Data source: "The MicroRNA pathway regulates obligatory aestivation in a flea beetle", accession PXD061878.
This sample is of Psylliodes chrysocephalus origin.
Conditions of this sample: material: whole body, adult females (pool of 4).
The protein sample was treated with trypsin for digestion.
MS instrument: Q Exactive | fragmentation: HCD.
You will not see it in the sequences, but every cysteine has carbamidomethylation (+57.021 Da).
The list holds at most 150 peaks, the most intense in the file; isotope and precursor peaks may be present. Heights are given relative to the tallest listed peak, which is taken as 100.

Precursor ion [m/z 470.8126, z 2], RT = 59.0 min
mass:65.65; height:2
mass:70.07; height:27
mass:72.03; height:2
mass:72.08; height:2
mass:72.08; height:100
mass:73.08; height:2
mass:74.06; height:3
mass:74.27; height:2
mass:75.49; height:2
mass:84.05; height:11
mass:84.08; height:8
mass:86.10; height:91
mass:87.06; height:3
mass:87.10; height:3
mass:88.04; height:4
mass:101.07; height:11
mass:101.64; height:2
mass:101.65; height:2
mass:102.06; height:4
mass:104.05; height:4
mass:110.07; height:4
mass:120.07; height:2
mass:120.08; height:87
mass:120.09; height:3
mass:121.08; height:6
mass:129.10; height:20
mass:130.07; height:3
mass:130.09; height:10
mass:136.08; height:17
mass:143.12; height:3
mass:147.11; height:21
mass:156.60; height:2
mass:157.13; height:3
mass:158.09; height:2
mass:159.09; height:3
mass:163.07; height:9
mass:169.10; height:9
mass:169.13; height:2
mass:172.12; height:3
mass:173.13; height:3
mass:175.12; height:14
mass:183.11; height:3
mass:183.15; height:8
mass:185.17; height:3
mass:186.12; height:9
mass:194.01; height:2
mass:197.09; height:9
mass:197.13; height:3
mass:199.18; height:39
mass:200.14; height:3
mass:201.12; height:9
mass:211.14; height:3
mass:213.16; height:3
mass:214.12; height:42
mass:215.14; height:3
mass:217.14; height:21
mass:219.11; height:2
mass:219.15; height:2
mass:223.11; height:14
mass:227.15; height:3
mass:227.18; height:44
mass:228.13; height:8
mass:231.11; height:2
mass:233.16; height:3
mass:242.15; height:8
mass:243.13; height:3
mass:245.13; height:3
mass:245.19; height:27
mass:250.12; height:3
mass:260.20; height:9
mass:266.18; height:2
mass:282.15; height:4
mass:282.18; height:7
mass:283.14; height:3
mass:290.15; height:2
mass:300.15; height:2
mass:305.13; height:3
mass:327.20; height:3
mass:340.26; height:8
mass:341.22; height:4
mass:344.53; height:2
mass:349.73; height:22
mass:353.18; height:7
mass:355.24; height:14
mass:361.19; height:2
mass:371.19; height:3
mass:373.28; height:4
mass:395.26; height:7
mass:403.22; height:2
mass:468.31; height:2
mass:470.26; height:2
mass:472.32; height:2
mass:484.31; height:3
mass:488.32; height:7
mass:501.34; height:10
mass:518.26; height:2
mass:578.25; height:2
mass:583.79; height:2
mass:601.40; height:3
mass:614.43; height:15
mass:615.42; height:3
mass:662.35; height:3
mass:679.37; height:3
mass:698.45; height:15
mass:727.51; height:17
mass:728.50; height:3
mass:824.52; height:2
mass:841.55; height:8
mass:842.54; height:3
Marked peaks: 72.08 [imm. V], 73.08 [imm. V M+1], 84.05 [imm. Q-NH3], 84.08 [imm. K-NH3], 86.10 [imm. L/I], 87.06 [imm. N], 87.10 [imm. L/I M+1], 101.07 [imm. Q], 129.10 [y1-H2O], 130.09 [y1-NH3], 147.11 [y1], 186.12 [a2], 197.09 [b2-NH3], 214.12 [b2], 260.20 [y2], 327.20 [b3], 341.22 [internal NLL], 355.24 [internal LLQ], 373.28 [y3], 468.31 [internal LLQL], 484.31 [y4-NH3], 501.34 [y4], 614.43 [y5], 727.51 [y6], 824.52 [y7-NH3], 841.55 [y7], 842.54 [y7 M+1]
Putative peptide: VNLLQLIK (confidence 99%)
Mods: none
Theoretical neutral mass: 939.6117 Da
Error: -1.1 ppm
Share of listed intensity explained: 43%
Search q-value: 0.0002
Protein match: Biopterin-dependent aromatic amino acid hydroxylase family profile domain-containing protein (PSYICH_LOCUS10180, A0A9P0D298)
Position in protein: 164-171
Precursor neutral mass: 939.611 Da
Residues the ladder does not order: none